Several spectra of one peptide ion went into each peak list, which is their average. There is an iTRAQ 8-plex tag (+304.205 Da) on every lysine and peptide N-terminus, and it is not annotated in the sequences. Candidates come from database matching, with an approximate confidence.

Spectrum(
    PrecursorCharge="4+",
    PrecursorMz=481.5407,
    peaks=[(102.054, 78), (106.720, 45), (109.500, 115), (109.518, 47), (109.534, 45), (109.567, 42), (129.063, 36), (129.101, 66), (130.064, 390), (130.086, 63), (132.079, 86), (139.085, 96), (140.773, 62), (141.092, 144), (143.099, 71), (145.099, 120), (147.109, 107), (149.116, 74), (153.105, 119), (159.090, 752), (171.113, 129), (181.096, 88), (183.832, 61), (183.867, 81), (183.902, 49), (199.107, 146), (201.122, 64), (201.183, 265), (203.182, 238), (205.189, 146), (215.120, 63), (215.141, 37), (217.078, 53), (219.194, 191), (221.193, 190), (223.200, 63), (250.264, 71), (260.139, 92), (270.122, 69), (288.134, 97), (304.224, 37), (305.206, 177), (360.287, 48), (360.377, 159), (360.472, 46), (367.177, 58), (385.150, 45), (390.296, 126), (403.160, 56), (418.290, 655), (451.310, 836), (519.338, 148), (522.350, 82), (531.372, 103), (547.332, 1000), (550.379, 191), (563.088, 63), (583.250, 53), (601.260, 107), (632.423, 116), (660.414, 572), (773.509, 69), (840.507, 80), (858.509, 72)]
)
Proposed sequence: IELPTWTDIVK
P(correct): 99%
Mods: only the fixed ones
Formula: C76[13C]14H147N19[15N]2O24
Monoisotopic mass: 1922.1338 Da
Explained intensity: 59%
Bonds covered: 6 of 10
Source protein: Small ribosomal subunit protein eS19z (RPS19A, Q9SGA6)
Protein positions: 29-39
Protein's organism: Arabidopsis thaliana
Order not fixed by the main ion series: P4-T5, W6-I9
Assignments:
547.332: b2
451.310: y1
159.090: immonium W
418.290: b1
660.414: b3
550.379: y2
305.206: whole tag
519.338: a2
199.107: int(PT)
171.113: int(PT-28)
390.296: a1
632.423: a3
601.260: int(PTWTD)
288.134: int(TW)
260.139: int(TW-28)
181.096: int(PT-18)
840.507: b5-18
102.054: immonium E
858.509: b5
270.122: int(TW-18)
403.160: int(WTD)
217.078: int(TD)
385.150: int(WTD-18)

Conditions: The origin of the sample is Arabidopsis thaliana. Note that fragmentation was by HCD.